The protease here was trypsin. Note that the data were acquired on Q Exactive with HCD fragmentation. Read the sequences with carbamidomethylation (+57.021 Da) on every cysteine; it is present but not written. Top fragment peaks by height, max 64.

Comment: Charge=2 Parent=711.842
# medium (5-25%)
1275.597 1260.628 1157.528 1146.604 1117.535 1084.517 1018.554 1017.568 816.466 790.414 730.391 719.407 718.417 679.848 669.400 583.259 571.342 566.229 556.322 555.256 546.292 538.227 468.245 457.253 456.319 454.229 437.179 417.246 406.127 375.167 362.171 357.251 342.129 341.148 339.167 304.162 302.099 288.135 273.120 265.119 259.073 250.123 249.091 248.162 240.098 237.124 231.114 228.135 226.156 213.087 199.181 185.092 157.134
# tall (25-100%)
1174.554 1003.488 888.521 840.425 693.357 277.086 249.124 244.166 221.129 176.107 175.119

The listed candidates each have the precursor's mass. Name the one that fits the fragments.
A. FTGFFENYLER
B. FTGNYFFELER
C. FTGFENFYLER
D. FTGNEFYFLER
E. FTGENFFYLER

FTGNYFFELER, option B.

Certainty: 0.90
Labelled peaks: y1 = 175.119, y2 = 304.162, y3 = 417.246, y4 = 546.292, y5 = 693.357, y6 = 840.425, y7 = 1003.488, y8 = 1117.535, y9 = 1174.554, y10 = 1275.597, b2 = 249.124, y9-NH3 = 1157.528, b2-H2O = 231.114, b3-H2O = 288.135, b5-NH3 = 566.229, a2 = 221.129, internal-TGN = 273.120